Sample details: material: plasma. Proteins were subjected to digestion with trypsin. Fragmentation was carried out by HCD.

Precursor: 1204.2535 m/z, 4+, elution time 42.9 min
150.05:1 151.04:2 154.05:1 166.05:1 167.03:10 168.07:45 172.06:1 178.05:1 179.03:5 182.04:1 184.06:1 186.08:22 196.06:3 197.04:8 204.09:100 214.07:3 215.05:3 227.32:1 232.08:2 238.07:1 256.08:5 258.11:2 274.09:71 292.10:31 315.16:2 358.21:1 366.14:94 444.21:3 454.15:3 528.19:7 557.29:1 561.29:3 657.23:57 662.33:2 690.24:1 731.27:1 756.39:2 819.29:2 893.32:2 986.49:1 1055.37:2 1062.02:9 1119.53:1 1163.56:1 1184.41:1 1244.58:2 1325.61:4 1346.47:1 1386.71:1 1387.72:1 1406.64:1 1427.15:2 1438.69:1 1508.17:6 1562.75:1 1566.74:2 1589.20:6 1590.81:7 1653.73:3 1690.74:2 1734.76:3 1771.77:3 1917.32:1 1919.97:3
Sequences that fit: {"SVQEIQATFFYFTPN[Glycan:HexNAc5Hex8NeuAc2]K": "highly likely"}
Formula: C201H309N27O107
Monoisotopic mass: 4812.9568 Da
Precursor mass error: +5.8 ppm
Residues the ladder does not order: S1-Q3, Q6-A7, T8-T13, P14-K16
Fragment annotation:
* 358.21 = y3 +PNK
* 315.16 = b3 +SVQ
* 444.21 = b4 +E
* 557.29 = b5 +I
* 756.39 = b7 +QA
* 1562.75 = b13
* 986.49 = b9-H2O
* 168.07 = HexNAc-2H2O
* 186.08 = HexNAc-H2O
* 204.09 = HexNAc
* 274.09 = NeuAc-H2O
* 292.10 = NeuAc
* 366.14 = HexHexNAc
* 528.19 = Hex2HexNAc
* 657.23 = HexHexNAcNeuAc
* 1062.02 = Y1 2+
* 1163.56 = Y2 2+
* 1244.58 = Y3 2+
* 1325.61 = Y4 2+
* 1406.64 = Y5 2+
* 258.11 = internal QE